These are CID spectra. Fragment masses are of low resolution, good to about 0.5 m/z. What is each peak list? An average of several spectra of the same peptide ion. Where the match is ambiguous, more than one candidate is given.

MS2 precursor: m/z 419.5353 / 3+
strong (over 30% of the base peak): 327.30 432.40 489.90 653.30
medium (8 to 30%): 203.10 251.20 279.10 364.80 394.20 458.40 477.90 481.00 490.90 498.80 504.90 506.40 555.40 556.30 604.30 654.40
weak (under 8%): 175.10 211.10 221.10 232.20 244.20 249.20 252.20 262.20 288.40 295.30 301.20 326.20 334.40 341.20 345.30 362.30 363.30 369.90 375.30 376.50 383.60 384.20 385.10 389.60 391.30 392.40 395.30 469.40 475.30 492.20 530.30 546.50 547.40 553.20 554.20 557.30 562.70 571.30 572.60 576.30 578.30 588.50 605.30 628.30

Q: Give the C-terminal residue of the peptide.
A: Arginine, R.

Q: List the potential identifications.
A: FMDPLPPM[Oxidation]HR
Probability correct: 99%
Alternative assignments: none in contention

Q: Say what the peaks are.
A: y1 (175.10); a2 (251.20); b2 (279.10); y5^2+ (327.30); b3 (394.20); b3 isotope (395.30); y7^2+ (432.40); y8^2+ (489.90); y9^2+ (555.40); y4 (556.30); y4 isotope (557.30); b5 (604.30); b5 isotope (605.30); y5 (653.30); y5 isotope (654.40)

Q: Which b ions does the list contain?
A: b2, b3 and b5.

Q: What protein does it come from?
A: Cell division protein YtfB (ytfB, P39310), residues 23 to 32.